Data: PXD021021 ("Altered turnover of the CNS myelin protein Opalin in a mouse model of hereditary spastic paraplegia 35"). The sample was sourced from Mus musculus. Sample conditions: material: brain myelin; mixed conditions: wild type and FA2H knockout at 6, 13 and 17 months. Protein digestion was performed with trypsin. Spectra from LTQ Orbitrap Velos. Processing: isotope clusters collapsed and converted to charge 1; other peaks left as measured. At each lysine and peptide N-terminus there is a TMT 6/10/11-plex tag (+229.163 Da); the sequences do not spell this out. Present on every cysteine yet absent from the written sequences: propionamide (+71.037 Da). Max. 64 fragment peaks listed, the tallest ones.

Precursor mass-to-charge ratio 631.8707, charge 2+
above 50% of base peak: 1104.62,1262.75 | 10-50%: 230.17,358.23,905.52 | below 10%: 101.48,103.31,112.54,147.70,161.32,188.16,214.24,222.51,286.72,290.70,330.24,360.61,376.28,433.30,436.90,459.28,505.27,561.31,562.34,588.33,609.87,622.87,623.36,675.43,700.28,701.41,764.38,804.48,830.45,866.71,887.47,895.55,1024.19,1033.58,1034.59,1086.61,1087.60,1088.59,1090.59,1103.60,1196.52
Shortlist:
* QTEIEGK [0.99]
Formula: C49[13C]8H97N11[15N]2O18
Theoretical neutral mass: 1261.7284 Da
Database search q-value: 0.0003
From protein: PALM2-AKAP2 fusion protein (Pakap, O54931)
Residues: 21-27
Species: Mus musculus
Neutral mass: 1261.727 Da
Residues the ladder does not order: none
Assigned peaks: 230.17: cleaved tag | 330.24: a1+ | 358.23: b1+ | 376.28: y1+ | 433.30: y2+ | 459.28: b2+ | 562.34: y3+ | 588.33: b3+ | 622.87: p-H2O++ | 623.36: p-NH3++ | 675.43: y4+ | 701.41: b4+ | 804.48: y5+ | 830.45: b5+ | 887.47: b6+ | 905.52: y6+ | 1262.75: p+